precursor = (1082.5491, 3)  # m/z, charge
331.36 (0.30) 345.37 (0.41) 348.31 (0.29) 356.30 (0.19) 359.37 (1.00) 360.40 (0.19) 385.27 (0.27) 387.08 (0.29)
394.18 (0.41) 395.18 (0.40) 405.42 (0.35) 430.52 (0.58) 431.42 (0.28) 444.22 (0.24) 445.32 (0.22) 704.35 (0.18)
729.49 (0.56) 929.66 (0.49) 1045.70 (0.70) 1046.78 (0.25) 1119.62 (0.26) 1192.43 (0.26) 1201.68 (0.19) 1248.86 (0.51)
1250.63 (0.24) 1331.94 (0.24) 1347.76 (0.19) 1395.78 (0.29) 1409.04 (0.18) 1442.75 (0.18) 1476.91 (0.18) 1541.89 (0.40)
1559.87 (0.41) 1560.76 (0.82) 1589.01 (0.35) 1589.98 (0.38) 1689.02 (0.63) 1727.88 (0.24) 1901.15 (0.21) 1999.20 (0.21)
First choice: [+304.2054]-QASPSQESIDQLVYM[+15.9949]GFDTVVAEAALR, probability 90%
Modifications: an iTRAQ 8-plex tag on the N-terminus and oxidation on M15 | Formula: C134[13C]7H225N36[15N]O48S | Theoretical neutral mass: 3244.6229 Da | Mass error: +0.8 ppm | Matched intensity: 38% | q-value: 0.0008 | Source protein: Negative regulator of ubiquitin-like proteins 1 (Nub1, A0ABK0LZ87) | Protein positions: 493-519 | Stretches of unproven order: Q1-S8, I9-D10, Q11-L12, V13-Y14, G16-D18, T19-V20, V21-E23, A25-R27
Identified fragments:
359.37  y3
360.40  y3 13C
405.42  a1
430.52  y4
729.49  y7
929.66  y9
1119.62  b8
1248.86  y12
1347.76  b10
1395.78  y13
1409.04  b23^2
1589.01  b12
1589.98  b12 13C

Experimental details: Species: Rattus rattus. Enzyme: trypsin. The fragmentation method was CID, and the measurements were made on LTQ Orbitrap Velos. Fragment masses are of low resolution, good to about 0.5 m/z.